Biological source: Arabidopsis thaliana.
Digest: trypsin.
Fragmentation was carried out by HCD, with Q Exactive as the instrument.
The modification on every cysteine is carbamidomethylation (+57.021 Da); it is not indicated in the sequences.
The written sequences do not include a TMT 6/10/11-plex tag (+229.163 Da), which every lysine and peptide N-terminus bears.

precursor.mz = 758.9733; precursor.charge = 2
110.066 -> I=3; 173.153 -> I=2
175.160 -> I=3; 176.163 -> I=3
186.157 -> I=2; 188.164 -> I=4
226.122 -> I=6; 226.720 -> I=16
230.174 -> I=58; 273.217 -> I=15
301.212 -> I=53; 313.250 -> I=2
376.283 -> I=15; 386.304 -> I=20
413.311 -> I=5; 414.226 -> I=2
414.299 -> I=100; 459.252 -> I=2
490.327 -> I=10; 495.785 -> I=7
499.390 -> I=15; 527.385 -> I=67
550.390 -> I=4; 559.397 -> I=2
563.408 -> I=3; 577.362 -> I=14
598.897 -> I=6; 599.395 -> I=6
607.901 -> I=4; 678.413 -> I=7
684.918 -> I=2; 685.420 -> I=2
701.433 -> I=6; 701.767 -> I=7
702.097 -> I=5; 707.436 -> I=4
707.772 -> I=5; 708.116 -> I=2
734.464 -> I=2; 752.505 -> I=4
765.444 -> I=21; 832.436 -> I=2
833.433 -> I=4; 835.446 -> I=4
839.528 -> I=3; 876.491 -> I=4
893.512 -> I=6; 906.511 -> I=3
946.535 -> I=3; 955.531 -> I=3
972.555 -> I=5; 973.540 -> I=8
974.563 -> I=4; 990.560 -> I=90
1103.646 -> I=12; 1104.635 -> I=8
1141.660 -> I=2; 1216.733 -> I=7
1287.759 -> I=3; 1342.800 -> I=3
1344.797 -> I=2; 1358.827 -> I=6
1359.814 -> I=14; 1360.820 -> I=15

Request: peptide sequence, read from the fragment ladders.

The precursor, m/z 758.9733 with charge state 2+, has neutral mass 1515.932 Da.

y series, read from the C-terminus, beginning at water plus a proton (19.018):
y1 376.283: +357.265 = K(+229.16)
y2 490.327: +114.044 = N
y3 577.362: +87.035 = S
y4 678.413: +101.051 = T
y5 765.444: +87.031 = S
y6 893.512: +128.068 = Q
y7 990.560: +97.048 = P
y8 1103.646: +113.086 = L/I
y9 1216.733: +113.087 = L/I
Subtract the last y ion from the whole peptide (MH+): 300.21 = A with the terminal +229.16

b ions, from the N-terminus, starting at a proton (1.007):
b1 301.212: +300.205 = A with the terminal +229.16
b2 414.299: +113.087 = L/I
b3 527.385: +113.086 = L/I
b5 752.505: +225.120 = a gap (could be P + Q, in either order)
b6 839.528: +87.023 = S
b? 1141.660: +302.132 = unidentified residues
From: last b ion; to: whole peptide (MH+ - H2O); difference: 357.27 = K(+229.16)

Spectrum assigned to ALLPQSTSNK (calc. 1515.903 Da). The mass differences alone cannot distinguish L from I.

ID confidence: 99%
What each peak is: 226.122 int PQ; 230.174 cleaved tag; 273.217 a1; 301.212 b1; 376.283 y1; 386.304 a2; 414.299 b2; 490.327 y2; 495.785 y7++; 499.390 a3; 527.385 b3; 577.362 y3; 678.413 y4; 752.505 b5; 765.444 y5; 839.528 b6; 893.512 y6; 972.555 y7-H2O; 973.540 y7-NH3; 990.560 y7; 1103.646 y8; 1104.635 y8 13C; 1141.660 b9; 1216.733 y9